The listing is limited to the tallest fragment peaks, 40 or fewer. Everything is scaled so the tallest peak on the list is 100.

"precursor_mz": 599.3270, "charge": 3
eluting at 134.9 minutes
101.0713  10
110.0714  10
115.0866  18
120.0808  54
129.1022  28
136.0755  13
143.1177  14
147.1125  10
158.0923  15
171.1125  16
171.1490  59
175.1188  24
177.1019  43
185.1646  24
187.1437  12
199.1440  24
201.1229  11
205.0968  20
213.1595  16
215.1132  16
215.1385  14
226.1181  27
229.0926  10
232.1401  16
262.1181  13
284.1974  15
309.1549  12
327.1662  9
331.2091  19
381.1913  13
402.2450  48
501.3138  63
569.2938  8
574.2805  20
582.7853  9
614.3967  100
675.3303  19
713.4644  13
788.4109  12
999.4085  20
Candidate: GGNPQTLEANTVLVAVGR
ID confidence: 90%
Also possible: -
PTMs: none; Elemental formula: C76H130N24O26; Precursor error: +0.2 ppm; Share of listed intensity explained: 42%; Cleavages seen: 8 of 17; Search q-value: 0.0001; Order taken from the database: G1-N3, P4-T11
Ions assigned:
y6: 614.3967
y5: 501.3138
y4: 402.2450
y1: 175.1188
y3: 331.2091
y2: 232.1401
y2-NH3: 215.1132
int. LVA: 284.1974
y1-NH3: 158.0923
y7: 713.4644
int. PQT-H2O: 309.1549
b3: 229.0926
Imm-Q: 101.0713
int. PQT: 327.1662
int. PQTLE: 569.2938

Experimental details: Sampled organism(s): Brugia malayi. The sample: material: whole worms; time: adult male; treatment: PNGase F deglycosylation in 18O water; extract: total tryptic peptides (no enrichment). The peptides result from digestion with trypsin. Note that the instrument was Q Exactive.